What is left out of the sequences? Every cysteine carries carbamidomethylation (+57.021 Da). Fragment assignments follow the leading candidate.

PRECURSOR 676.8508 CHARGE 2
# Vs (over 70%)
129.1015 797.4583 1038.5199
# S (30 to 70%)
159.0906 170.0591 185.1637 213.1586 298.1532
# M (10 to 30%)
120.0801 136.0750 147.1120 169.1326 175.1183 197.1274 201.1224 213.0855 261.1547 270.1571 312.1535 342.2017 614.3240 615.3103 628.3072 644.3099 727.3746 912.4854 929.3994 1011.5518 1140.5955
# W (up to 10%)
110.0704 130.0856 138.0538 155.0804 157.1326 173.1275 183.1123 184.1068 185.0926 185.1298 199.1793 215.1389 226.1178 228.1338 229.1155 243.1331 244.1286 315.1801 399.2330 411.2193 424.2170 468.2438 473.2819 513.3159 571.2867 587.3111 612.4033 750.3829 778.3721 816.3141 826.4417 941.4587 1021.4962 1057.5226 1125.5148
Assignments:
  147.11 y1
  261.15 y2
  424.22 y3
  571.29 y4
  628.31 y5
  727.37 y6
  826.44 y7
  1038.52 y9
  315.18 b2
  129.10 y1-H2O
  130.09 y1-NH3
  244.13 y2-NH3
  1021.50 y9-NH3
  298.15 b2-NH3
  312.15 int. PDV
  411.22 int. PDVV
  468.24 int. PDVVG
  615.31 int. PDVVGF
  120.08 imm(F)
  136.08 imm(Y)
  159.09 imm(W)
Suggested sequence: WKPDVVGFYNK
Probability correct: 99%
Modified residues: none; Formula: C66H93N15O16; Calculated mass: 1351.6925 Da; Bond coverage: 8 of 10; Residues the ladder does not order: W1-K2, P3-D4

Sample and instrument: Proteins were subjected to digestion with trypsin. For these measurements the instrument was Orbitrap Exploris 480 and fragmentation was done by HCD.